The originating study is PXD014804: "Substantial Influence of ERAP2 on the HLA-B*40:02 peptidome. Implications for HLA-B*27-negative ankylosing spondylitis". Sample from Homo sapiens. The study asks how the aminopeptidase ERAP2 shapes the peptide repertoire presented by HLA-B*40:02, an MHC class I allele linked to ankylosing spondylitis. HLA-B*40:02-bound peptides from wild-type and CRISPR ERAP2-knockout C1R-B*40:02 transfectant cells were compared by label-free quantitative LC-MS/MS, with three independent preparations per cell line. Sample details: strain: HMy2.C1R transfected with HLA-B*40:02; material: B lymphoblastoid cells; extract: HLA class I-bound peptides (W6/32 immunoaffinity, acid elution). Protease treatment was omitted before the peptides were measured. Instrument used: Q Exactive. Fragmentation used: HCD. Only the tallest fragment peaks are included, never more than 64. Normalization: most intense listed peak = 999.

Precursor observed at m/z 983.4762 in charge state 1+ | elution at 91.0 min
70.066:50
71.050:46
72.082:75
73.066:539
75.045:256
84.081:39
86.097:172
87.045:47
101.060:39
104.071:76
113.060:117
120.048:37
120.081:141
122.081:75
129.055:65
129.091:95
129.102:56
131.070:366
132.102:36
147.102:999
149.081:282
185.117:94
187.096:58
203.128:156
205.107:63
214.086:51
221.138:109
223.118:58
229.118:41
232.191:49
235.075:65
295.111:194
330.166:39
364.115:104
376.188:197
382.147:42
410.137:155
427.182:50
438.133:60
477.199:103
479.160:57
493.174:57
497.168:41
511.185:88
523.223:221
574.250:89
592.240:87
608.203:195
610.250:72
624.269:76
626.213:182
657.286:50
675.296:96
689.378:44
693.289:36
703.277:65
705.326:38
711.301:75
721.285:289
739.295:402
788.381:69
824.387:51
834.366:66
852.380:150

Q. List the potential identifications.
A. IDFM[+15.9949]SEIL (95%)

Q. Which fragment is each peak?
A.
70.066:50 ?
71.050:46 ?
72.082:75 ?
73.066:539 ?
75.045:256 ?
84.081:39 ?
86.097:172 imm L/I
87.045:47 ?
101.060:39 ?
104.071:76 ?
113.060:117 ?
120.048:37 ?
120.081:141 imm F
122.081:75 ?
129.055:65 ?
129.091:95 ?
129.102:56 ?
131.070:366 ?
132.102:36 y1
147.102:999 ?
149.081:282 ?
185.117:94 ?
187.096:58 ?
203.128:156 ?
205.107:63 ?
214.086:51 ?
221.138:109 ?
223.118:58 ?
229.118:41 b2
232.191:49 ?
235.075:65 ?
295.111:194 ?
330.166:39 internal-SEI
364.115:104 internal-M[+15.9949]SE
376.188:197 b3
382.147:42 ?
410.137:155 internal-DFM[+15.9949]
427.182:50 ?
438.133:60 ?
477.199:103 internal-M[+15.9949]SEI
479.160:57 ?
493.174:57 ?
497.168:41 internal-DFM[+15.9949]S
511.185:88 internal-FM[+15.9949]SE
523.223:221 b4
574.250:89 ?
592.240:87 b5-H2O
608.203:195 ?
610.250:72 b5
624.269:76 ?
626.213:182 ?
657.286:50 ?
675.296:96 b6-CH4SO
689.378:44 ?
693.289:36 ?
703.277:65 ?
705.326:38 ?
711.301:75 a6
721.285:289 b6-H2O
739.295:402 b6
788.381:69 b7-CH4SO
824.387:51 a7
834.366:66 b7-H2O
852.380:150 b7

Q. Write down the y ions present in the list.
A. y1.